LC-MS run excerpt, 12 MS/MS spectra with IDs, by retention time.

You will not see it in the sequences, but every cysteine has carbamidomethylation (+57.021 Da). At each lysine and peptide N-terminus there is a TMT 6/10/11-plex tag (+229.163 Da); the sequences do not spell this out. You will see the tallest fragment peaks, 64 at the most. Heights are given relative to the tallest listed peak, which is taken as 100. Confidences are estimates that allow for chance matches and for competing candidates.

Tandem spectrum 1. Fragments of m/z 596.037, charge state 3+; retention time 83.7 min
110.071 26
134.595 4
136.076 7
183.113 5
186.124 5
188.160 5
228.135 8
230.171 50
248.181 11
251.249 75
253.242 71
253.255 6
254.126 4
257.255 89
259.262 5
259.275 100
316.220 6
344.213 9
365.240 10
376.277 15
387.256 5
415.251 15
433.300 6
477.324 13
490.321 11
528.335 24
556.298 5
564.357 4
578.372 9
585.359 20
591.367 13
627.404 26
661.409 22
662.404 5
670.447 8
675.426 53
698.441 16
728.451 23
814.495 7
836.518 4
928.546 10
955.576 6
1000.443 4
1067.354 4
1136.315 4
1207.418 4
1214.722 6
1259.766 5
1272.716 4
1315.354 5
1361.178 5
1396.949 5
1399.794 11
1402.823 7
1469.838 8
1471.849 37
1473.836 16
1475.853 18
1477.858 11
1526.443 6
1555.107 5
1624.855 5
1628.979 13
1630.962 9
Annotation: 230.17 [intact tag], 316.22 [a1], 344.21 [b1], 376.28 [y1], 387.26 [a2], 415.25 [b2], 477.32 [y2], 528.34 [b3], 578.37 [y3], 627.40 [b4], 675.43 [y4], 728.45 [b5], 814.50 [y5-NH3], 928.55 [y6-NH3], 955.58 [b7]
Sequence: NALVTINRPTTK
Conf.: very strong, 99%
Competing matches: nothing close
Mods: only the fixed ones; Chemical formula: C73[13C]8H142N20[15N]2O22
Probably mixed in: AIGNIHYQPSTK, charge 3, m/z 596.35; its peaks: 564.36 [y3], 585.36 [b4], 661.41 [y4], 698.44 [b5]

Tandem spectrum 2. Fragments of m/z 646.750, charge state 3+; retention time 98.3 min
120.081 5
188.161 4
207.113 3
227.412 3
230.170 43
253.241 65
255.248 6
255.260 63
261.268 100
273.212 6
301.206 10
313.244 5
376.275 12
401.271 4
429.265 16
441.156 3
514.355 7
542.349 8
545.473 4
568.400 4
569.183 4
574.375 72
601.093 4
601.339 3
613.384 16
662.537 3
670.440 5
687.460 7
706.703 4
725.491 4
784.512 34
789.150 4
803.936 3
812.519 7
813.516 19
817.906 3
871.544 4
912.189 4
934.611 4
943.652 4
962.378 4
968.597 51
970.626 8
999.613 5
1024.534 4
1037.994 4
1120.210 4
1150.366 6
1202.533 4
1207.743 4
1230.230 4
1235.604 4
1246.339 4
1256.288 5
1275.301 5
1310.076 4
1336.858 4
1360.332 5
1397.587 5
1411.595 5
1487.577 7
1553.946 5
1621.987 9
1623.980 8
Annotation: 230.17 [intact tag], 273.21 [a1], 301.21 [b1], 376.28 [y1], 401.27 [a2], 429.27 [b2], 514.36 [a3], 542.35 [b3], 574.38 [y3], 613.38 [b4], 670.44 [QIAK internal], 687.46 [y4], 784.51 [y5], 871.54 [y6], 968.60 [y7]
Sequence: AQIAKPSPLPTK
Conf.: very strong, 99%
Competing matches: nothing close
Mods: only the fixed ones; Chemical formula: C81[13C]12H159N18[15N]3O22

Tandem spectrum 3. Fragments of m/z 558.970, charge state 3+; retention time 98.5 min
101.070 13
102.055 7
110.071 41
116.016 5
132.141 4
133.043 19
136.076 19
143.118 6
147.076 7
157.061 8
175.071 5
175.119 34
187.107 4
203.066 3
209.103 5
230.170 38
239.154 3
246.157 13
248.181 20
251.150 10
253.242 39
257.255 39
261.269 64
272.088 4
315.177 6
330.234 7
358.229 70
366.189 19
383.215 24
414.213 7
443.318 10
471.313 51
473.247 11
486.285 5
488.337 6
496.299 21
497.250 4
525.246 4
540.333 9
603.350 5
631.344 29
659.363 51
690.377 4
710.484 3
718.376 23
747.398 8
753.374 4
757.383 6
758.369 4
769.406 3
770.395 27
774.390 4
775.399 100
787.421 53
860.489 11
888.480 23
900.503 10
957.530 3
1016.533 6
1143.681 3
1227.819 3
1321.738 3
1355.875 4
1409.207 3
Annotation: 101.07 [imm(Q)], 110.07 [imm(H)], 133.04 [imm(C(cam))], 136.08 [imm(Y)], 175.12 [y1], 209.10 [HA internal], 230.17 [intact tag], 246.16 [y2], 251.15 [LH internal], 330.23 [a1], 358.23 [b1], 366.19 [y3-NH3], 383.22 [y3], 414.21 [YLH internal], 443.32 [a2], 471.31 [b2], 496.30 [y4], 603.35 [a3], 631.34 [b3], 659.36 [y5], 690.38 [a4], 718.38 [b4], 747.40 [a5], 757.38 [b5-H2O], 758.37 [b5-NH3], 770.40 [y6-NH3], 775.40 [b5], 787.42 [y6], 860.49 [a6], 888.48 [b6], 900.50 [y7], 957.53 [y8], 1016.53 [b7]
Sequence: QICSGLQYLHAR
Conf.: very strong, 99%
Competing matches: nothing close
Mods: only the fixed ones; Chemical formula: C70[13C]4H120N21[15N]O20S

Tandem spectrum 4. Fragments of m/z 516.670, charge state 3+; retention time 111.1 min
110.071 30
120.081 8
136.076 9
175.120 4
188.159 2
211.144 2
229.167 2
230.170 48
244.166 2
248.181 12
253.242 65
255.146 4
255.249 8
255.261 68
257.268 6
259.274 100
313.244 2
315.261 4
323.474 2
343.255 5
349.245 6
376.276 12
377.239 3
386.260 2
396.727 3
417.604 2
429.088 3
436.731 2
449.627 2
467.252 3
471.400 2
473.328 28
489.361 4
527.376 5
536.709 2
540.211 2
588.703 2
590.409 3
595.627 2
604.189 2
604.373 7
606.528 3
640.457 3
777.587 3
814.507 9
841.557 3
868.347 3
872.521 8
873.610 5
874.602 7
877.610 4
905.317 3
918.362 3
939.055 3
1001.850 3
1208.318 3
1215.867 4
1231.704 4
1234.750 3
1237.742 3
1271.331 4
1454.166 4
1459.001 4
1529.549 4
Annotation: 120.08 [imm(F)], 230.17 [intact tag], 349.25 [a1], 376.28 [y1], 377.24 [b1], 473.33 [y2], 604.37 [y3], 814.51 [y5]
Sequence: FKPLMPK
Conf.: strong, 90%
Competing matches: nothing close
Mods: only the fixed ones; Chemical formula: C66[13C]12H129N12[15N]3O14S

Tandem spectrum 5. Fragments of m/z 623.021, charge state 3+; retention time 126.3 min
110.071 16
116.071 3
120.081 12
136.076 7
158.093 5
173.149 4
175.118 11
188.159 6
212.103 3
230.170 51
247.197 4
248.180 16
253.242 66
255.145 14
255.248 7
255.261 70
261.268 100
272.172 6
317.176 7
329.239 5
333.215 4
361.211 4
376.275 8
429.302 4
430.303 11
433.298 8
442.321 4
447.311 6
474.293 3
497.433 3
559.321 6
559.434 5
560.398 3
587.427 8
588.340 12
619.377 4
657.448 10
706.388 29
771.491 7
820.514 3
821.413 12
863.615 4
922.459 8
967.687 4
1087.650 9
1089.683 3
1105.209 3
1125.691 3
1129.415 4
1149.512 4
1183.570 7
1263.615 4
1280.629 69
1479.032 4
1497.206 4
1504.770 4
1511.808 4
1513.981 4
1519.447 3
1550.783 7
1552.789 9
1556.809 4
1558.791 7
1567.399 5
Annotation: 120.08 [imm(F)], 158.09 [y1-NH3], 175.12 [y1], 230.17 [intact tag], 255.15 [y2-NH3], 272.17 [y2], 559.32 [y5], 559.43 [a1], 587.43 [b1], 706.39 [y6], 821.41 [y7], 922.46 [y8], 1183.57 [y10], 1280.63 [y11]
Sequence: KPNFTDFSSLPR
Conf.: very strong, 99%
Competing matches: nothing close
Mods: only the fixed ones; Chemical formula: C80[13C]8H137N19[15N]2O23

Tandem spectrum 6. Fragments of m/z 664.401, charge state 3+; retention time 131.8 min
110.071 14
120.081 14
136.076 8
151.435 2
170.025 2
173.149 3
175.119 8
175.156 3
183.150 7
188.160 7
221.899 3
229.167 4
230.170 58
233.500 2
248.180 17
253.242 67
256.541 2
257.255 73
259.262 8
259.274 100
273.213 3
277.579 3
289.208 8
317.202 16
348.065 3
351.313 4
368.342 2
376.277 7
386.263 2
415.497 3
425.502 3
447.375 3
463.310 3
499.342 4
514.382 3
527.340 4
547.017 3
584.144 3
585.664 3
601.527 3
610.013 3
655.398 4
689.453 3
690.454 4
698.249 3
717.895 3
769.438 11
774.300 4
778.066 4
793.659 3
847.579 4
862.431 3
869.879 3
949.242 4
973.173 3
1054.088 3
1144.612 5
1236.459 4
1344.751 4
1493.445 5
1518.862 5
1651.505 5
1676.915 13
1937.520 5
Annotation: 120.08 [imm(F)], 230.17 [intact tag], 289.21 [a1], 317.20 [b1], 376.28 [y1], 386.26 [a2], 499.34 [a3], 527.34 [b3], 655.40 [b4], 769.44 [b5], 847.58 [y3], 1144.61 [b8]
Sequence: SPIQNFLDKNK
Conf.: strong, 90%
Competing matches: nothing close
Mods: only the fixed ones; Chemical formula: C82[13C]12H154N19[15N]3O24

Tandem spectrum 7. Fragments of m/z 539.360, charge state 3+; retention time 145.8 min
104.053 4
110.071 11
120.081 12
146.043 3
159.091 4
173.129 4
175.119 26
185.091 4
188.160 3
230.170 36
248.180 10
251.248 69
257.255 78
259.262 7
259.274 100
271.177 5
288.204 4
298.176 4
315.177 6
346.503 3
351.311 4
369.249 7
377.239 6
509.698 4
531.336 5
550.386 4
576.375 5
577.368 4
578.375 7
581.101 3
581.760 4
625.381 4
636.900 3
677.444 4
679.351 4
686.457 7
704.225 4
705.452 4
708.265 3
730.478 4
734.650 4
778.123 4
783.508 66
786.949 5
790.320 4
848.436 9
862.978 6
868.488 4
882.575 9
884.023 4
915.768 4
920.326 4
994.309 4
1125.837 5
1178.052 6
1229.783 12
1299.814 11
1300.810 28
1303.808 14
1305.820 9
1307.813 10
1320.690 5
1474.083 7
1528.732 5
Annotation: 120.08 [imm(F)], 175.12 [y1], 230.17 [intact tag], 271.18 [y2-NH3], 288.20 [y2], 298.18 [PSI internal], 377.24 [b1], 686.46 [y6], 783.51 [y7], 882.58 [y8]
Sequence: FKVPSIVVLR
Conf.: very strong, 99%
Competing matches: nothing close
Mods: only the fixed ones; Chemical formula: C72[13C]8H136N16[15N]2O16

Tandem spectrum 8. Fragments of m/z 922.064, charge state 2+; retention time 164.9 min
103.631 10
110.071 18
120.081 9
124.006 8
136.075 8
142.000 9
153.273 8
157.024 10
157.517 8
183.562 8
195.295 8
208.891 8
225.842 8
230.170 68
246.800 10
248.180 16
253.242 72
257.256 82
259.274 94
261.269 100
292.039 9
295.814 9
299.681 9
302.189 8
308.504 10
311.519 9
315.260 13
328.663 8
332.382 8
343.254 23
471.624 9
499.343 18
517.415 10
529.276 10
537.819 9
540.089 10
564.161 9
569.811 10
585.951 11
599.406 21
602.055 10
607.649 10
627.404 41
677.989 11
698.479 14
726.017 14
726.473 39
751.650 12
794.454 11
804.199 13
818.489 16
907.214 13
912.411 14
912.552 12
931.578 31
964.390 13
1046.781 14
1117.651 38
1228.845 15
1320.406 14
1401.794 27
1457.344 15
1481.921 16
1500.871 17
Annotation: 230.17 [intact tag], 315.26 [a1], 343.25 [b1], 499.34 [b3], 599.41 [y3-H2O], 627.40 [b4], 698.48 [a5], 726.47 [b5], 818.49 [y6], 912.55 [b6], 931.58 [y7], 1117.65 [y8], 1401.79 [y11], 1500.87 [y12]
Sequence: LVGQVWLGGSIQK
Conf.: very strong, 99%
Competing matches: nothing close
Mods: only the fixed ones; Chemical formula: C80[13C]8H145N19[15N]2O21

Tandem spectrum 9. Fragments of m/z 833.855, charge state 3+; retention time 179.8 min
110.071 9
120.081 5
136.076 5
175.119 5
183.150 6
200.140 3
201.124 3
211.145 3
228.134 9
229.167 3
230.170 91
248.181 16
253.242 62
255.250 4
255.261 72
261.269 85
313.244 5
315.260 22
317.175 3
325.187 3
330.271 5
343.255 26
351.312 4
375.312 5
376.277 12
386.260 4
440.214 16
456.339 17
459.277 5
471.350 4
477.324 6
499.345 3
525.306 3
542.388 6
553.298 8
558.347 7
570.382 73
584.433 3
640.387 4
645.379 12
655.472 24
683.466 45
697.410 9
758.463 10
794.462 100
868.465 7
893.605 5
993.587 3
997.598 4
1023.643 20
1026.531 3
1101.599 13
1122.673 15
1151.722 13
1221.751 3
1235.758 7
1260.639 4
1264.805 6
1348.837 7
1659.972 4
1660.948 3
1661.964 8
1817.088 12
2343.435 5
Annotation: 136.08 [imm(Y)], 183.15 [IP-CO internal], 200.14 [LN-CO internal], 211.15 [IP internal], 228.13 [LN internal], 230.17 [intact tag], 315.26 [a1], 325.19 [NIP internal], 343.26 [b1], 376.28 [y1], 440.21 [PIND internal], 456.34 [b2], 471.35 [IK internal], 477.32 [y2], 542.39 [a3], 553.30 [PINDI internal], 570.38 [b3], 584.43 [IIK internal], 640.39 [y3], 655.47 [a4], 683.47 [b4], 697.41 [y4], 794.46 [y5], 893.61 [b6], 1122.67 [b8], 1151.72 [y6], 1235.76 [b9], 1264.81 [y7], 1348.84 [b10], 1817.09 [y12]
Sequence: ILNIPINDIIKPGYTK
Conf.: very strong, 99%
Competing matches: nothing close
Mods: only the fixed ones; Chemical formula: C109[13C]12H202N23[15N]3O29

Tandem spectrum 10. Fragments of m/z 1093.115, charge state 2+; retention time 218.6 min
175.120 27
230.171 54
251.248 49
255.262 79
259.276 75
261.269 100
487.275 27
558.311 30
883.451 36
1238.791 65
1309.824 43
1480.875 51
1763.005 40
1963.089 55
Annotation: 175.12 [y1], 230.17 [intact tag], 487.28 [b3], 558.31 [b4], 883.45 [b8-CH4SO], 1238.79 [y11], 1309.82 [y12]
Sequence: EGAAM[Oxidation]GNAPSIVTILNLIR
Conf.: strong, 90%
Competing matches: nothing close
Mods: oxidation on M5; Chemical formula: C92[13C]4H166N25[15N]O29S

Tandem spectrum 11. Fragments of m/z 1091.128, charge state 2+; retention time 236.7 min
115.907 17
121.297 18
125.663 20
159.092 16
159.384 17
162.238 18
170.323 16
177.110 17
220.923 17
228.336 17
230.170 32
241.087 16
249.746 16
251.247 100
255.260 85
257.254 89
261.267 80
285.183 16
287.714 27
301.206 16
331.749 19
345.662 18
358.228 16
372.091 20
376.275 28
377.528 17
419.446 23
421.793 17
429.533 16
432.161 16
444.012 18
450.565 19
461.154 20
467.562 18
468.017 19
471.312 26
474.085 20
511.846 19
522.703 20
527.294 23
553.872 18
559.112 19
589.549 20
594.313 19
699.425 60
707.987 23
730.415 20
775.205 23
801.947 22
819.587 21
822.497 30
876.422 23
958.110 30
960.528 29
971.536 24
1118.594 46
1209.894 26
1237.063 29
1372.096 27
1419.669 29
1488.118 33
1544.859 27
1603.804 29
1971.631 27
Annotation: 159.09 [imm(W)], 230.17 [intact tag], 301.21 [b1], 358.23 [b2], 376.28 [y1], 471.31 [b3], 699.43 [b5], 822.50 [y4], 971.54 [b8], 1118.59 [b9]
Sequence: AGLIDNSAFLQFIWK
Conf.: very strong, 99%
Competing matches: nothing close
Mods: only the fixed ones; Chemical formula: C99[13C]8H163N21[15N]2O25

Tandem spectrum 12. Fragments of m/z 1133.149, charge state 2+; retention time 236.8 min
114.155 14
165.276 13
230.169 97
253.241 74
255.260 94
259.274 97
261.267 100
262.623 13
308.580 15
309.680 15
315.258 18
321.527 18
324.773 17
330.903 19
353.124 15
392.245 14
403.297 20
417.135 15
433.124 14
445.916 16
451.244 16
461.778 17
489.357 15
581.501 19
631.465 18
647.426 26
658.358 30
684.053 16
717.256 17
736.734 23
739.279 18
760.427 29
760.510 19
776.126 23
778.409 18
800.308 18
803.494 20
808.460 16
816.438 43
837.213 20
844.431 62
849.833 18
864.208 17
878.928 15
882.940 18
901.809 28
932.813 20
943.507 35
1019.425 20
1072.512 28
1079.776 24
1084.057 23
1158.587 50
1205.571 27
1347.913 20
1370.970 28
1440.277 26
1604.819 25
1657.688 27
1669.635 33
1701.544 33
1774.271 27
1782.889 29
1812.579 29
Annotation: 230.17 [intact tag], 315.26 [a1], 489.36 [y2], 647.43 [y4], 658.36 [b4], 760.51 [y5], 816.44 [a5], 844.43 [b5], 943.51 [b6], 1158.59 [b8]
Sequence: IGEEWVTNLYALTGLK
Conf.: strong, 90%
Competing matches: nothing close
Mods: only the fixed ones; Chemical formula: C100[13C]8H171N21[15N]2O29

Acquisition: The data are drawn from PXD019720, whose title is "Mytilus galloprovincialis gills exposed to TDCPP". This one is from Mytilus galloprovincialis. The sample: run type: fraction series; material: gills; mixed conditions: control, solvent control (acetone) and TDCPP 10 µg/L at 7 and 28 days; extract: high pH reversed-phase peptide fraction; fraction: fraction 8. The sample was digested using trypsin. The mass spectrometer was LTQ Orbitrap Elite.